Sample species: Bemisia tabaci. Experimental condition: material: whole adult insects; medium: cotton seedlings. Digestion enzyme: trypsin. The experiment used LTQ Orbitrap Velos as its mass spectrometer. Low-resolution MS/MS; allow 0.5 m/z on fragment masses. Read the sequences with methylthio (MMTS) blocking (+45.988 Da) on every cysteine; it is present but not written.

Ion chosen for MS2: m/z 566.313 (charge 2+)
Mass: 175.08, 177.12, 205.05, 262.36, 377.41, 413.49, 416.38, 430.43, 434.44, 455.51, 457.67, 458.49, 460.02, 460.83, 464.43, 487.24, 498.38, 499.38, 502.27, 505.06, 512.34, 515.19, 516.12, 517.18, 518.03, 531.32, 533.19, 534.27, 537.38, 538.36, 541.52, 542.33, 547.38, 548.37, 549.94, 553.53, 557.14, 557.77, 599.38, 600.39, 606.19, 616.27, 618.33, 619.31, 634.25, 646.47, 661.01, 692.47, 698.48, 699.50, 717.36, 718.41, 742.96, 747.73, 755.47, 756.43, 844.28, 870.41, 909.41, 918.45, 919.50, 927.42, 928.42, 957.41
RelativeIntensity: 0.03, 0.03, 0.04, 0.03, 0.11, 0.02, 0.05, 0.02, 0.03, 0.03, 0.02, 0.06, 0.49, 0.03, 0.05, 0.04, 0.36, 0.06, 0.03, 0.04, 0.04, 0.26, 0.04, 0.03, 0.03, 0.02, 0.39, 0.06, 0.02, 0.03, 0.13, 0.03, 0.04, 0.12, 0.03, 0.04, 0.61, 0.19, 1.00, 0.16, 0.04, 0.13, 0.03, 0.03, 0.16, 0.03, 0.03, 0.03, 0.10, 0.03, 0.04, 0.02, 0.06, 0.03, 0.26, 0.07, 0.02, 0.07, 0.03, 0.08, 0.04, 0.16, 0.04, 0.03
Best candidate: GFGDGVTPLIR (prob. 0.99)
Mods: none
Protein: Phosphotransferase (A0A7S5HGM8)
Taxon: Bemisia tabaci
Observed mass: 1130.611 Da
Residues the ladder does not order: G1-F2, P8-I10
Identified fragments:
175.08	y1
177.12	a2
205.05	b2
498.38	y4
499.38	y4 iso1
515.19	b6-H2O
516.12	b6-H2O iso1
533.19	b6
534.27	b6 iso1
557.14	parent-H2O++
599.38	y5
600.39	y5 iso1
616.27	b7-H2O
634.25	b7
698.48	y6
699.50	y6 iso1
755.47	y7
756.43	y7 iso1
870.41	y8
909.41	y9-H2O
927.42	y9
928.42	y9 iso1
957.41	b10